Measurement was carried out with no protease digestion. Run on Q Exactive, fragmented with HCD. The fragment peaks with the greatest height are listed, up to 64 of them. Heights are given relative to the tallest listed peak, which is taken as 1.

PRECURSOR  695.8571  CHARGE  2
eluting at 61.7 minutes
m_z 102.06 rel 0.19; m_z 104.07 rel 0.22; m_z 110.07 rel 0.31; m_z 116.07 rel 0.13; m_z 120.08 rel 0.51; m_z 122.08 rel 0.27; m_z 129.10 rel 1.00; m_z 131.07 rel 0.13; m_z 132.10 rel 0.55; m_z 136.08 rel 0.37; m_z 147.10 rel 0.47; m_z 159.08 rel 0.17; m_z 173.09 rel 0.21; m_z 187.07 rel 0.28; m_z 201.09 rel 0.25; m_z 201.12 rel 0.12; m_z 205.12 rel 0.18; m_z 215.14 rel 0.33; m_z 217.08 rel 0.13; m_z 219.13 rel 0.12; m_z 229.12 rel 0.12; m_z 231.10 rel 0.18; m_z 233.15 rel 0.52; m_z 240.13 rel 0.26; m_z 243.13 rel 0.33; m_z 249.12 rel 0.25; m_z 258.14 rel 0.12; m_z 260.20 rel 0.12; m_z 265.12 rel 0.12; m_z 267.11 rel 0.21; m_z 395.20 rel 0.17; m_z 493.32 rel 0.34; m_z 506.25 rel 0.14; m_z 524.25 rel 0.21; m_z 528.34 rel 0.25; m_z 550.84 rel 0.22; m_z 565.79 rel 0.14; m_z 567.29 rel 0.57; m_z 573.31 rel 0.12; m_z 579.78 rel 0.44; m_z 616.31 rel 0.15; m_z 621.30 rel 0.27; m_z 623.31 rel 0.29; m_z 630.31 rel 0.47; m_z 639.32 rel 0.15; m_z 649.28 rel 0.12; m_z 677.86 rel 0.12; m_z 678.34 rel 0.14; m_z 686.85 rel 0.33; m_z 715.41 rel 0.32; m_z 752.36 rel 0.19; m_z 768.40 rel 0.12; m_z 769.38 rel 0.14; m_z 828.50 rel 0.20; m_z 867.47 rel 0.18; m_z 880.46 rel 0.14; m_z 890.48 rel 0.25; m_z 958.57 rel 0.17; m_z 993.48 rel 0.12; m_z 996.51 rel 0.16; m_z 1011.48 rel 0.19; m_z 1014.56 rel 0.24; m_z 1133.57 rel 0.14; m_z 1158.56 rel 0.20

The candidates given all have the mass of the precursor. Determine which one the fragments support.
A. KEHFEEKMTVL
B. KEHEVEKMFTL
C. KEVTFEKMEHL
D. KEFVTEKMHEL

Choice B (KEHEVEKMFTL).

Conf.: confident, 99%
Peak identities:
ion	m/z
imm(E)	102.06
imm(H)	110.07
imm(F)	120.08
y1	132.10
internal-EV-CO	201.12
y2-H2O	215.14
internal-EV	229.12
y2	233.15
b2-H2O	240.13
internal-FT	249.12
b2	258.14
internal-EH	267.11
b3	395.20
b8(2+)	506.25
b4	524.25
y9(2+)	567.29
b9(2+)	579.78
b10-H2O(2+)	621.30
b5	623.31
b10(2+)	630.31
prec-H2O(2+)	686.85
b6	752.36
y6	768.40
y7	867.47
b7	880.46
b8-H2O	993.48
y8	996.51
y9	1133.57
b9	1158.56